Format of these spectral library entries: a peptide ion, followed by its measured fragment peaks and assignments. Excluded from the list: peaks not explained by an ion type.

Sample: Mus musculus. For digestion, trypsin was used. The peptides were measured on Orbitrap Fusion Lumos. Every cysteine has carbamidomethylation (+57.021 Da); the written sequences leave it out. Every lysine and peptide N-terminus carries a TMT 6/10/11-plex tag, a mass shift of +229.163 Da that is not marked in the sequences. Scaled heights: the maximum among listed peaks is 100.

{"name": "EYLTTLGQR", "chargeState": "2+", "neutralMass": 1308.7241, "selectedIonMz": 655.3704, "mz": [136.076, 158.093, 175.119, 186.088, 230.171, 286.152, 331.219, 343.173, 359.214, 473.283, 494.282, 522.277, 574.331, 607.366, 635.361, 675.380, 718.398, 736.409, 788.463, 819.446, 837.456, 951.528], "intensity": [13, 14, 52, 10, 100, 7, 25, 11, 40, 7, 8, 32, 7, 7, 23, 11, 12, 23, 10, 16, 22, 22], "ann": ["immonium Y", "y1-NH3", "y1", "internal-GQ", "whole tag", "y2-NH3", "a1", "y3-NH3", "b1", "y4", "a2", "b2", "y5", "a3", "b3", "y6", "b4-H2O", "b4", "y7", "b5-H2O", "b5", "y8"]}
Confidence: 99%

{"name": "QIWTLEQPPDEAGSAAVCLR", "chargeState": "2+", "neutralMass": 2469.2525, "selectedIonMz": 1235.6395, "mz": [175.119, 213.087, 230.170, 330.234, 342.130, 358.229, 413.167, 431.208, 439.182, 443.318, 471.313, 510.220, 629.397, 657.393, 689.376, 730.446, 740.430, 758.440, 853.513, 871.524, 904.466, 972.572, 1000.566, 1015.499, 1033.509, 1128.622, 1148.536, 1245.587, 1325.616, 1342.641, 1453.676, 1599.742], "intensity": [15, 5, 47, 31, 7, 100, 6, 6, 8, 17, 51, 6, 12, 26, 5, 5, 11, 26, 6, 13, 16, 5, 17, 5, 37, 8, 5, 10, 5, 28, 8, 5], "ann": ["y1", "internal-PD", "whole tag", "a1", "internal-PDE", "b1", "internal-PDEA", "y3-NH3", "internal-PPDE", "a2", "b2", "internal-PPDEA", "a3", "b3", "y6", "a4", "b4-H2O", "b4", "b5-H2O", "b5", "y9", "a6", "b6", "y10-H2O", "y10", "b7", "y11", "y12", "y13-NH3", "y13", "y14-NH3", "y15"]}
Confidence: 99%

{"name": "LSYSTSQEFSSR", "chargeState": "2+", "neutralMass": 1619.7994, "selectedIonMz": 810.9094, "mz": [120.081, 136.076, 158.093, 175.119, 230.170, 245.125, 262.151, 315.260, 343.255, 430.287, 496.252, 593.350, 680.383, 781.432, 868.465, 996.520, 1125.562, 1278.562], "intensity": [9, 4, 7, 19, 100, 5, 4, 15, 15, 13, 11, 6, 8, 5, 5, 4, 5, 13], "ann": ["immonium F", "immonium Y", "y1-NH3", "y1", "whole tag", "y2-NH3", "y2", "a1", "b1", "b2", "y4", "b3", "b4", "b5", "b6", "b7", "b8", "y11"]}
Confidence: 99%

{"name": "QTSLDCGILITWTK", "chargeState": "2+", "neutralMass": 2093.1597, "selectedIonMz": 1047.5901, "mz": [159.092, 230.171, 330.235, 331.144, 333.087, 358.230, 376.277, 431.282, 446.172, 459.278, 477.325, 518.315, 528.299, 546.310, 631.399, 659.394, 663.405, 764.453, 774.422, 877.537, 906.459, 934.452, 990.621, 991.474, 1076.563, 1104.559, 1217.643], "intensity": [9, 100, 25, 7, 6, 45, 33, 5, 6, 20, 30, 7, 10, 27, 9, 11, 18, 22, 35, 10, 7, 13, 5, 46, 20, 29, 13], "ann": ["immonium W", "whole tag", "a1", "internal-CGI", "internal-DCG", "b1", "y1", "a2", "internal-LDCG", "b2", "y2", "a3", "b3-H2O", "b3", "a4", "b4", "y3", "y4", "b5", "y5", "a6", "b6", "y6", "b7", "a8", "b8", "b9"]}
Confidence: 99%

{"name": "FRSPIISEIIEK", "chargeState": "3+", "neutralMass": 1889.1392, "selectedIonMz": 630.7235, "mz": [120.081, 201.124, 230.171, 376.277, 415.760, 472.301, 487.309, 505.320, 515.818, 516.318, 540.304, 571.333, 580.339, 603.347, 618.404, 731.488, 802.515, 813.483, 830.510, 947.563, 1131.674, 1159.670, 1160.672], "intensity": [53, 12, 100, 66, 15, 9, 11, 58, 13, 17, 15, 13, 45, 24, 47, 22, 13, 14, 13, 18, 14, 22, 23], "ann": ["immonium F", "internal-IS", "whole tag", "y1", "b5^2+", "b6^2+", "y2-H2O", "y2", "b7^2+", "b2-NH3", "internal-PIISE", "b8-H2O^2+", "b8^2+", "b3-NH3", "y3", "y4", "a5", "b5-NH3", "b5", "y6", "a8", "b8", "b8 iso1"]}
Confidence: 99%

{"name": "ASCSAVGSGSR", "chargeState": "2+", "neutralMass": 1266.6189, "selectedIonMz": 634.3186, "mz": [158.093, 175.119, 230.171, 245.125, 273.213, 301.208, 302.146, 319.174, 446.200, 463.227, 617.293, 678.345, 688.328, 706.340, 720.364, 777.412, 805.408, 862.428, 880.393, 949.467, 967.427], "intensity": [23, 49, 100, 9, 22, 20, 10, 9, 11, 11, 8, 19, 7, 66, 13, 9, 28, 14, 9, 7, 29], "ann": ["y1-NH3", "y1", "whole tag", "y2-NH3", "a1", "b1", "y3-NH3", "y3", "y5-NH3", "y5", "b4-H2O", "a5", "b5-H2O", "b5", "y8", "a6", "b6", "b7", "y9", "b8", "y10"]}
Confidence: 99%